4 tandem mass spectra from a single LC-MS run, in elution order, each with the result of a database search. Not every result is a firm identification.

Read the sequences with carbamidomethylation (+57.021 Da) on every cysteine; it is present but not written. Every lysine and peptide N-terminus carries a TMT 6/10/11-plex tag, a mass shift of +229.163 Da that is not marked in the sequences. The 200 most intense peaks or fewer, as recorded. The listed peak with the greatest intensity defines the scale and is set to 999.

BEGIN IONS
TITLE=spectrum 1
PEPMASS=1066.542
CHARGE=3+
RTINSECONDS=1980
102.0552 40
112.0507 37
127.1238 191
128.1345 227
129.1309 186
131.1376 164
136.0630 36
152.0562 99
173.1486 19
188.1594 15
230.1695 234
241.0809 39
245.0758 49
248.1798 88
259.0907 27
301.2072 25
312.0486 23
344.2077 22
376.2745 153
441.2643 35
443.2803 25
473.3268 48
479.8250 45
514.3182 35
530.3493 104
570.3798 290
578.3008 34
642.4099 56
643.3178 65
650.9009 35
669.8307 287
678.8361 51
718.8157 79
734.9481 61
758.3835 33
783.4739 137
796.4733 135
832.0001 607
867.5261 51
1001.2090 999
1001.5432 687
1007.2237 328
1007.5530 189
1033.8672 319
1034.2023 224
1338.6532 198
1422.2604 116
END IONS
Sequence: AAS(ph)SDQLRDNS(ph)PPPAFKPEPPK selected as M+1
Match confidence: more likely than not
Not ruled out: AASS(ph)DQLRDNS(ph)PPPAFKPEPPK selected as M+1 (less likely)
Annotated peaks, assuming the first:
mz,ion
376.2745,y1
473.3268,y2
570.3798,y3
796.4733,y5
650.9009,y7^2+
734.9481,y9^2+
783.4739,y10^2+
832.0001,y11^2+
301.2072,b1
441.2643,b3-H3PO4
643.3178,b5-H3PO4
578.3008,b9-H3PO4^2+
718.8157,b11-H3PO4^2+
867.5261,PPPAFK internal
102.0552,Imm-E
230.1695,intact tag
127.1238,tag reporter
128.1345,tag reporter
129.1309,tag reporter
131.1376,tag reporter

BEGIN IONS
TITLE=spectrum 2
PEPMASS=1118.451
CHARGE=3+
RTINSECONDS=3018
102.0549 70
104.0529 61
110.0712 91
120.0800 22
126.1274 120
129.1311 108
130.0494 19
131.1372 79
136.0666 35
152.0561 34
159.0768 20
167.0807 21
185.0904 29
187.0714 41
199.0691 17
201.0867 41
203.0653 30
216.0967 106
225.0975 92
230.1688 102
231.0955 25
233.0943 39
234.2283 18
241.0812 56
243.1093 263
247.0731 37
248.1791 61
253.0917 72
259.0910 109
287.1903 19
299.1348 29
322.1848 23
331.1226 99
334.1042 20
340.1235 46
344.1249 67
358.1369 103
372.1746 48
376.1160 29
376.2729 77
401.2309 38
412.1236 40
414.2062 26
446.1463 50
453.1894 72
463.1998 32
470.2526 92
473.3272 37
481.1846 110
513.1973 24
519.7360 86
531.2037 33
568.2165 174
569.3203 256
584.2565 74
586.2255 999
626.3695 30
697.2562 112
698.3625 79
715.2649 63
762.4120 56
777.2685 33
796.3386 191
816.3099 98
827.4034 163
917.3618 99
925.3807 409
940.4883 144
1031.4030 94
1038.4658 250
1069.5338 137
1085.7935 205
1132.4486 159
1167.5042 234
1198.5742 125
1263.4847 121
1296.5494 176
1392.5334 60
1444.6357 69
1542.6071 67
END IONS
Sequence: GNS(ph)VEELEEM(ox)DSQDAEMTNTTEPMDHS selected as M+2
Match confidence: about even
Not ruled out: GNS(ph)VEELEEMDSQDAEM(ox)TNTTEPMDHS selected as M+2 (about even)
Annotated peaks, assuming the first:
mz,ion
243.1093,y2
358.1369,y3
586.2255,y5
715.2649,y6
816.3099,y7
917.3618,y8
1031.4030,y9
1132.4486,y10
1263.4847,y11
1392.5334,y12
287.1903,b1
401.2309,b2
796.3386,b5
925.3807,b6
1038.4658,b7
1167.5042,b8
1296.5494,b9
225.0975,y2-H2O
340.1235,y3-H2O
568.2165,y5-H2O
697.2562,y6-H2O
470.2526,b3-H3PO4
569.3203,b4-H3PO4
698.3625,b5-H3PO4
827.4034,b6-H3PO4
940.4883,b7-H3PO4
1069.5338,b8-H3PO4
1198.5742,b9-H3PO4
159.0768,DA-CO internal
187.0714,DA internal
201.0867,AE internal
203.0653,DS internal
216.0967,SQ internal
231.0955,TE internal
233.0943,MT internal
241.0812,EE-H2O internal
247.0731,MD internal
253.0917,DH internal
259.0910,EE internal
331.1226,DSQ internal
344.1249,PMD internal
372.1746,EEL internal
446.1463,DSQD internal
481.1846,PMDH internal
102.0549,Imm-E
104.0529,Imm-M
110.0712,Imm-H
230.1688,intact tag
126.1274,tag reporter
129.1311,tag reporter
131.1372,tag reporter

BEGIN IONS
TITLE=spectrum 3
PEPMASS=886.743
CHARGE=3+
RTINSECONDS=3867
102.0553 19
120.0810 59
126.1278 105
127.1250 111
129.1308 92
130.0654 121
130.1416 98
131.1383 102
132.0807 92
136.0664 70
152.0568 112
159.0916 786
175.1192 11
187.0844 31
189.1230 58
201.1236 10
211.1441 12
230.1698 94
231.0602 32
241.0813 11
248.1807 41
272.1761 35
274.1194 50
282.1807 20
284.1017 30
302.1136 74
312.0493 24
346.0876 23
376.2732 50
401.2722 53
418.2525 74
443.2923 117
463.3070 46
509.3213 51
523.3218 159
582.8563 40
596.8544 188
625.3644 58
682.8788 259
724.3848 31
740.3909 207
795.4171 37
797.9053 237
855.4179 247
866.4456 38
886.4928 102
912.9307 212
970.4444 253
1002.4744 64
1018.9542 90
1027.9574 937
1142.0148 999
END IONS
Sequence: GRPPPTPLFGDDDDDDDIDWLG selected as M+1
Match confidence: almost certain
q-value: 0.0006
Annotated peaks:
mz,ion
189.1230,y2
443.2923,b2
418.2525,b6^2+
523.3218,b8^2+
596.8544,b9^2+
625.3644,b10^2+
682.8788,b11^2+
740.3909,b12^2+
797.9053,b13^2+
855.4179,b14^2+
912.9307,b15^2+
970.4444,b16^2+
1027.9574,b17^2+
1142.0148,b19^2+
1018.9542,b17-H2O^2+
211.1441,PL internal
231.0602,DD internal
274.1194,DW-CO internal
302.1136,DW internal
346.0876,DDD internal
120.0810,Imm-F
159.0916,Imm-W
230.1698,intact tag
126.1278,tag reporter
127.1250,tag reporter
129.1308,tag reporter
130.1416,tag reporter
131.1383,tag reporter

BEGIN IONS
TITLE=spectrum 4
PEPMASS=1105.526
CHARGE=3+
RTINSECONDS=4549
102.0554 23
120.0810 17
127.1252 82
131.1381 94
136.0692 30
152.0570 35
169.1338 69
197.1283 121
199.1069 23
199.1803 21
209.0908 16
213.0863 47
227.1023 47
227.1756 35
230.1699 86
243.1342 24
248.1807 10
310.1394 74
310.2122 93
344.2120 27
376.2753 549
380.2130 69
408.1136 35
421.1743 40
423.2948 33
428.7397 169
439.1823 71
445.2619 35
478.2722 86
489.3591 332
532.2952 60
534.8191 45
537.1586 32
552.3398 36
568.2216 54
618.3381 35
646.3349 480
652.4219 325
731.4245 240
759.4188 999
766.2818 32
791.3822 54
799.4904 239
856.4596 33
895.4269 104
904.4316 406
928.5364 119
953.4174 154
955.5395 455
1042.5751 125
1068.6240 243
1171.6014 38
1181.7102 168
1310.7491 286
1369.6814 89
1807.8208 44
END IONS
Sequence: NTSNIPVILEPET(ph)EES(ph)ENEFYIK selected as M+1
Match confidence: almost certain
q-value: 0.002
Annotated peaks:
mz,ion
376.2753,y1
489.3591,y2
652.4219,y3
799.4904,y4
928.5364,y5
1042.5751,y6
344.2120,b1
445.2619,b2
532.2952,b3
646.3349,b4
759.4188,b5
955.5395,b7
1068.6240,b8
1181.7102,b9
1310.7491,b10
1369.6814,y9-H3PO4
953.4174,y13-H3PO4^2+
618.3381,a4
731.4245,a5
169.1338,PV-CO internal
197.1283,PV internal
199.1069,EP-CO internal
199.1803,IL-CO internal
209.0908,EP-H2O internal
227.1023,EP internal
227.1756,IL internal
243.1342,LE internal
310.2122,IPV internal
408.1136,PET(ph) internal
423.2948,IPVI internal
537.1586,EPET(ph) internal
552.3398,PVILE internal
102.0554,Imm-E
120.0810,Imm-F
230.1699,intact tag
127.1252,tag reporter
131.1381,tag reporter

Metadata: The sample comes from Homo sapiens. The study compares two structurally related multi-kinase inhibitors, foretinib and cabozantinib, in lung cancer cells to explain their different anticancer activity. This dataset holds IMAC phosphoproteomics of H1155 cells treated with either drug or DMSO in duplicate, with all six samples combined in one TMT 6-plex pool and split into fractions. Sample details: strain: NCI-H1155; material: cells; health: lung cancer cell line; dose: 1 µM; time: 3 h; extract: IMAC phosphopeptide enrichment; tmt channels: DMSO vehicle, foretinib, cabozantinib (duplicates each). The protein sample was treated with trypsin for digestion. Instrument of acquisition: Q Exactive.